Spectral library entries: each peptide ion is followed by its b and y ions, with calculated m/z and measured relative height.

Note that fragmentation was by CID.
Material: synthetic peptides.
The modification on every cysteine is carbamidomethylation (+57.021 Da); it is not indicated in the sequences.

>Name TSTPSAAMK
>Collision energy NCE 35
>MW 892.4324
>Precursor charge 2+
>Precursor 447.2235
Peak peak_mz Int. annotation
1 147.11 202 y1
2 189.09 2690 b2
3 254.13 86 y5++
4 278.15 145 y2
5 290.13 866 b3
6 349.19 259 y3
7 353.18 3833 y7++
8 387.19 409 b4
9 420.23 677 y4
10 474.22 163 b5
11 507.26 241 y5
12 545.26 1895 b6
13 604.31 10000 y6
14 616.29 170 b7
15 705.36 9644 y7
16 747.33 1093 b8
17 792.39 193 y8
END

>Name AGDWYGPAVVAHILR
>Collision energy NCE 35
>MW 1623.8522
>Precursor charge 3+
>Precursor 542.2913
Peak peak_mz Int. annotation
1 175.12 36 y1
2 201.15 23 y3++
3 244.09 395 b3
4 269.68 35 y4++
5 288.20 88 y2
6 305.20 50 y5++
7 354.73 129 y6++
8 401.29 84 y3
9 404.26 41 y7++
10 430.17 1014 b4
11 488.31 1222 y9++
12 516.82 6968 y10++
13 538.35 51 y4
14 593.24 1833 b5
15 598.35 10000 y11++
16 609.38 155 y5
17 612.79 47 b12++
18 650.26 228 b6
19 669.34 21 b13++
20 691.39 3533 y12++
21 708.45 227 y6
22 725.88 10 b14++
23 748.90 1451 y13++
24 777.41 591 y14++
25 807.52 54 y7
26 818.35 19 b8
27 878.56 18 y8
28 917.42 52 b9
29 975.61 10 y9
30 1016.48 7 b10
31 1032.63 9 y10
32 1087.52 10 b11
33 1195.69 2 y11
END

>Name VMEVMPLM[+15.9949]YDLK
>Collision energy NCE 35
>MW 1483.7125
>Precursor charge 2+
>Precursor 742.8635
Peak peak_mz Int. annotation
1 231.12 365 b2
2 260.20 135 y2
3 360.16 1639 b3
4 375.22 115 y3
5 448.23 337 y7++
6 459.23 1787 b4
7 538.29 544 y4
8 563.29 151 y9++
9 590.27 3262 b5
10 627.81 1062 y10++
11 685.32 372 y5
12 687.32 223 b6
13 693.33 518 y11++
14 798.41 156 y6
15 800.40 184 b7
16 895.46 10000 y7
17 947.44 387 b8
18 1026.50 5479 y8
19 1110.50 183 b9
20 1125.57 1709 y9
21 1225.53 355 b10
22 1254.61 1392 y10
23 1338.61 296 b11
24 1385.65 25 y11
END

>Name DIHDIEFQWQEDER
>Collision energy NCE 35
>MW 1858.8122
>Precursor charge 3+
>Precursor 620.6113
Peak peak_mz Int. annotation
1 175.12 98 y1
2 183.59 184 b3++
3 210.10 51 y3++
4 229.12 417 b2
5 241.11 238 b4++
6 297.65 167 b5++
7 304.16 1307 y2
8 338.65 939 y5++
9 362.17 237 b6++
10 419.19 2280 y3
11 431.69 6714 y6++
12 435.70 1287 b7++
13 481.20 585 b4
14 495.72 1458 y7++
15 499.73 8643 b8++
16 548.23 7891 y4
17 569.25 3435 y8++
18 592.77 10000 b9++
19 594.29 2142 b5
20 633.77 729 y9++
21 656.80 5024 b10++
22 676.29 7646 y5
23 690.31 339 y10++
24 721.32 3169 b11++
25 723.33 4087 b6
26 747.83 442 y11++
27 778.84 824 b12++
28 816.36 770 y12++
29 843.36 1377 b13++
30 862.37 7837 y6
31 870.40 2632 b7
32 990.43 396 y7
33 998.46 6260 b8
34 1137.50 149 y8
35 1184.54 1074 b9
END

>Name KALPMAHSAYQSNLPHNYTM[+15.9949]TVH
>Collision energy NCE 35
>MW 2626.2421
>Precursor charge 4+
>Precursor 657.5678
Peak peak_mz Int. annotation
1 200.14 31 b2
2 252.12 57 y4++
3 255.15 162 y2
4 271.16 44 b5++
5 279.49 34 b8+++
6 313.22 487 b3
7 340.15 71 y8+++
8 356.19 156 y3
9 357.52 105 b10+++
10 372.50 71 y9+++
11 375.21 1320 b7++
12 384.17 88 y6++
13 400.21 73 b11+++
14 410.20 448 y10+++
15 410.28 448 b4
16 418.73 1257 b8++
17 429.22 129 b12+++
18 441.19 140 y7++
19 454.24 1462 b9++
20 467.23 111 b13+++
21 477.22 17 y12+++
22 503.23 297 y4
23 509.72 382 y8++
24 519.91 201 y13+++
25 535.78 1487 b10++
26 537.28 453 b15+++
27 541.32 399 b5
28 558.25 3179 y9++
29 574.26 345 y14+++
30 582.96 1199 b16+++
31 597.94 323 y15+++
32 599.81 1411 b11++
33 604.28 862 y5
34 612.35 1628 b6
35 614.79 677 y10++
36 620.98 1875 b17+++
37 626.95 934 y16+++
38 643.32 1390 b12++
39 675.33 349 b18+++
40 696.32 267 y18+++
41 700.34 1317 b13++
42 715.33 2141 y12++
43 740.00 435 y19+++
44 749.41 1246 b7
45 756.89 2705 b14++
46 767.34 1385 y6
47 772.35 10000 y20+++
48 791.71 1342 b21+++
49 805.41 2360 b15++
50 810.04 3306 y21+++
51 824.73 773 b22+++
52 833.72 9888 y22+++
53 836.44 354 b8
54 860.89 4336 y14++
55 873.94 242 b16++
56 881.38 1282 y7
57 896.41 2759 y15++
58 907.48 913 b9
59 930.96 670 b17++
60 939.93 4385 y16++
61 1008.46 460 y17++
62 1012.49 297 b18++
63 1018.44 349 y8
64 1043.97 436 y18++
65 1063.02 468 b19++
66 1070.55 295 b10
67 1115.49 1456 y9
68 1158.02 435 y20++
69 1187.06 479 b21++
70 1228.58 38 y10
71 1285.64 38 b12
72 1342.62 41 y11
73 1399.68 15 b13
74 1512.76 33 b14
END

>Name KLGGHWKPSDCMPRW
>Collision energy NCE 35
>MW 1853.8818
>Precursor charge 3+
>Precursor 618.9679
Peak peak_mz Int. annotation
1 181.10 111 y2++
2 205.10 1582 y1
3 242.19 374 b2
4 247.15 61 b5++
5 295.15 100 y4++
6 299.21 347 b3
7 340.19 137 b6++
8 356.23 201 b4
9 361.20 656 y2
10 375.16 229 y5++
11 404.23 1217 b7++
12 432.68 553 y6++
13 452.76 656 b8++
14 458.25 1215 y3
15 476.19 1326 y7++
16 493.29 1278 b5
17 496.28 1148 b9++
18 524.72 4377 y8++
19 553.79 1953 b10++
20 588.77 2018 y9++
21 589.29 1693 y4
22 633.81 811 b11++
23 679.37 1991 b6
24 681.81 1277 y10++
25 699.33 1035 b12++
26 747.85 1042 b13++
27 749.32 2654 y5
28 750.34 2510 y11++
29 778.85 1812 y12++
30 807.36 9561 y13++
31 807.46 9561 b7
32 863.90 10000 y14++
33 864.35 10000 y6
34 904.52 439 b8
35 951.38 1099 y7
36 991.55 192 b9
37 1048.43 3989 y8
38 1106.57 61 b10
39 1176.53 205 y9
40 1266.60 29 b11
41 1362.61 20 y10
42 1499.67 15 y11
END

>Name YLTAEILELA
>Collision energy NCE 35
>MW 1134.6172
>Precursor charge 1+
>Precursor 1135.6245
Peak peak_mz Int. annotation
1 378.20 20 b3
2 445.27 63 y4
3 578.28 353 b5
4 687.39 221 y6
5 691.37 657 b6
6 758.43 26 y7
7 804.45 1038 b7
8 859.48 59 y8
9 933.49 5435 b8
10 972.56 45 y9
11 1046.58 10000 b9
END

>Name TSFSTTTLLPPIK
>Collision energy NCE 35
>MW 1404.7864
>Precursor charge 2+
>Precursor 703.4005
Peak peak_mz Int. annotation
1 260.20 17 y2
2 336.16 61 b3
3 340.74 4 y6++
4 357.25 146 y3
5 423.19 56 b4
6 454.30 10000 y4
7 492.31 15 y9++
8 524.24 52 b5
9 535.83 8 y10++
10 567.39 966 y5
11 609.36 209 y11++
12 625.28 123 b6
13 652.88 7 y12++
14 680.47 385 y6
15 726.33 45 b7
16 781.52 409 y7
17 839.41 400 b8
18 882.57 547 y8
19 952.50 4419 b9
20 983.61 462 y9
21 1049.55 68 b10
22 1070.65 1088 y10
23 1146.60 10 b11
24 1217.71 215 y11
25 1259.69 450 b12
26 1304.75 5 y12
END

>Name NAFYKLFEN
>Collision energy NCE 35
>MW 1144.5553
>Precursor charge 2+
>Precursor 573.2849
Peak peak_mz Int. annotation
1 186.09 1396 b2
2 262.10 553 y2
3 312.66 10 b5++
4 333.16 4792 b3
5 369.20 65 b6++
6 407.21 44 y6++
7 409.17 683 y3
8 442.74 156 b7++
9 480.74 1405 y7++
10 496.22 1605 b4
11 507.26 987 b8++
12 516.26 1088 y8++
13 522.26 865 y4
14 624.31 411 b5
15 650.35 2612 y5
16 737.40 1113 b6
17 813.41 10000 y6
18 884.47 2534 b7
19 960.48 8677 y7
20 1013.51 2998 b8
21 1031.52 117 y8
END

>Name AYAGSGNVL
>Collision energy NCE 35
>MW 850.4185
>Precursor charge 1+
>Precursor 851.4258
Peak peak_mz Int. annotation
1 306.14 22 b3
2 345.21 59 y3
3 363.17 33 b4
4 402.23 161 y4
5 450.20 305 b5
6 489.27 710 y5
7 507.22 226 b6
8 546.29 1616 y6
9 617.33 3171 y7
10 621.26 1625 b7
11 720.33 10000 b8
12 780.39 204 y8
END

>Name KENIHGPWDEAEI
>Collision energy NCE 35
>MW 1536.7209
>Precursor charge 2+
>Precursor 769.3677
Peak peak_mz Int. annotation
1 258.14 107 b2
2 261.14 56 y2
3 332.18 52 y3
4 340.18 13 b6++
5 372.19 97 b3
6 461.22 161 y4
7 481.75 95 b8++
8 485.27 359 b4
9 527.24 61 y9++
10 539.26 731 b9++
11 576.25 146 y5
12 583.78 60 y10++
13 603.78 1234 b10++
14 622.33 2771 b5
15 639.30 2048 b11++
16 640.80 167 y11++
17 679.35 808 b6
18 703.82 10000 b12++
19 705.32 309 y12++
20 762.33 7 y6
21 776.40 28 b7
22 859.38 556 y7
23 916.40 1654 y8
24 962.48 792 b8
25 1053.46 1203 y9
26 1077.51 1370 b9
27 1166.55 151 y10
28 1206.55 463 b10
29 1277.59 665 b11
30 1280.59 271 y11
31 1406.63 59 b12
32 1409.63 204 y12
END

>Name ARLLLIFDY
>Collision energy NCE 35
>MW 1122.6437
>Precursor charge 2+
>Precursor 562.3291
Peak peak_mz Int. annotation
1 182.08 2335 y1
2 228.15 222 b2
3 297.11 3462 y2
4 340.74 109 b6++
5 341.23 109 b3
6 414.28 317 b7++
7 444.18 7632 y3
8 454.31 1580 b4
9 471.79 3533 b8++
10 567.40 1152 b5
11 670.34 744 y5
12 680.48 10000 b6
13 783.43 92 y6
14 827.55 4382 b7
15 896.51 242 y7
16 942.58 4202 b8
END

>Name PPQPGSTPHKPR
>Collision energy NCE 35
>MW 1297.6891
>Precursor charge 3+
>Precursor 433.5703
Peak peak_mz Int. annotation
1 175.12 195 y1
2 195.11 244 b2
3 200.64 25 y3++
4 269.17 820 y4++
5 272.17 1048 y2
6 317.69 2288 y5++
7 323.17 749 b3
8 368.22 367 y6++
9 400.27 1963 y3
10 411.73 182 y7++
11 420.22 89 b4
12 440.24 638 y8++
13 450.22 623 b9++
14 477.25 222 b5
15 488.77 10000 y9++
16 514.27 978 b10++
17 537.33 1019 y4
18 552.80 390 y10++
19 562.80 141 b11++
20 564.28 263 b6
21 601.33 2151 y11++
22 634.38 901 y5
23 665.33 1188 b7
24 735.43 47 y6
25 762.38 82 b8
26 822.46 53 y7
27 879.48 37 y8
28 899.44 117 b9
29 976.53 775 y9
END